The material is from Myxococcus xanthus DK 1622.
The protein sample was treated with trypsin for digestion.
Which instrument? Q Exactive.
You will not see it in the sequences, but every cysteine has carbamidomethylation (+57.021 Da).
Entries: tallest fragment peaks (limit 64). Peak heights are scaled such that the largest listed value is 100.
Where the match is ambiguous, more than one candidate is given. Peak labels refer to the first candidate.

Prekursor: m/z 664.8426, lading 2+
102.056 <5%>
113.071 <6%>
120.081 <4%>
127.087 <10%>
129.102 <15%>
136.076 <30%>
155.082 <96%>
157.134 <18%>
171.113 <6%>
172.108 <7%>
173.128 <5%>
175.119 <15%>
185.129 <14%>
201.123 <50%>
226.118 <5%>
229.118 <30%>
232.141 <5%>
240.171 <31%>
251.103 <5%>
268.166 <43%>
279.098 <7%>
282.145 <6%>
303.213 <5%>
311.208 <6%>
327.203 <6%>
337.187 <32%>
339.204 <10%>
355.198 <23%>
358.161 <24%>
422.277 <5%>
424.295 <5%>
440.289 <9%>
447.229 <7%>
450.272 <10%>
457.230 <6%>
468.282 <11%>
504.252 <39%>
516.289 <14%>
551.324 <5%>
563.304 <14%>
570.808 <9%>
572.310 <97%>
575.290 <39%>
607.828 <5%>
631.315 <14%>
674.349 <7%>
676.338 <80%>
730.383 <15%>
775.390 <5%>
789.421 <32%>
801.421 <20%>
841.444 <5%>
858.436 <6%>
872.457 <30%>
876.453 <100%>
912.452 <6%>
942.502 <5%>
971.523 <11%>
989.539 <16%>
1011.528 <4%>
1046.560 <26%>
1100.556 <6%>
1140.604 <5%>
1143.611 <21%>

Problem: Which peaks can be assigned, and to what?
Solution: 175.119 is y1 +R, 516.289 is y4 +VQN, 631.315 is y5 +D, 730.383 is y6 +V, 801.421 is y7 +A, 872.457 is y8 +A, 971.523 is y9 +V, 229.118 is b2 +DI, 358.161 is b3 +E, 457.230 is b4 +V, 201.123 is a2, 102.056 is imm. E

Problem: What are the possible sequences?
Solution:
- DIEVAAVDVQNR | 0.99
Likely interfering peptide: LAPGISLTAGSQGR [z=2] - 185.129 is b2, 232.141 is y2, 339.204 is b4, 447.229 is y4, 504.252 is y5, 575.290 is y6, 676.338 is y7, 789.421 is y8, 876.453 is y9, 989.539 is y10, 1046.560 is y11, 1143.611 is y12